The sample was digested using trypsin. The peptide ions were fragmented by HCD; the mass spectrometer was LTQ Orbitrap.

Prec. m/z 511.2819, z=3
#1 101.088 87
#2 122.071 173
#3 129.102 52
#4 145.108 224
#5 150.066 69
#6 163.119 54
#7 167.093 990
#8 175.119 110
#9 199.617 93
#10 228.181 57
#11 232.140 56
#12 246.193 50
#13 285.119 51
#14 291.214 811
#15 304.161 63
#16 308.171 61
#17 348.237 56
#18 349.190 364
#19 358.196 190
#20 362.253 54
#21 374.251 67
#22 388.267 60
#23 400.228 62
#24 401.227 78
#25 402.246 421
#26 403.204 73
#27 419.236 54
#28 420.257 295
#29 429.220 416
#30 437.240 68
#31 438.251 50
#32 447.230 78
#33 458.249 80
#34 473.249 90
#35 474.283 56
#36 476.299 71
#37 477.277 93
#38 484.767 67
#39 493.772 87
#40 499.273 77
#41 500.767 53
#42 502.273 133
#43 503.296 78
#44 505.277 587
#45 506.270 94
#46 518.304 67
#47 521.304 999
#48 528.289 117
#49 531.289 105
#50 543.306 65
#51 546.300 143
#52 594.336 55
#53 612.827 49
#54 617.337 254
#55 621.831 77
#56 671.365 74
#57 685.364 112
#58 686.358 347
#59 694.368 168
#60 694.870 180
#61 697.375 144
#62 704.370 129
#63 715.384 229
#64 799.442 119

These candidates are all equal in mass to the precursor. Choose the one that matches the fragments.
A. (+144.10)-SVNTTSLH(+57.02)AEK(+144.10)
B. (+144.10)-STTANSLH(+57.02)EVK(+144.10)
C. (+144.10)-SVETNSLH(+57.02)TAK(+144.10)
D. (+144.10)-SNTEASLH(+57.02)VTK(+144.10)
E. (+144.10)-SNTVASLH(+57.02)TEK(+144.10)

Answer: E

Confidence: 0.90
Peak assignments:
- 521.304: y3
- 291.214: y1
- 505.277: precursor-H2O+++
- 402.246: y2-H2O
- 429.220: b3-H2O
- 349.190: y4-H2O++
- 686.358: b6-H2O
- 420.257: y2
- 617.337: b5
- 715.384: y4
- 145.108: whole tag
- 358.196: y4++
- 697.375: y4-H2O
- 546.300: b4
- 704.370: b6
- 799.442: b7-H2O
- 528.289: b4-H2O
- 506.270: b8++
- 493.772: y7++
- 458.249: y6++
- 503.296: y3-H2O
- 447.230: b3
- 518.304: a4
- 484.767: y7-H2O++
- 543.306: y8++
- 308.171: internal-LH(+57.02)
- 232.140: b1
- 419.236: a3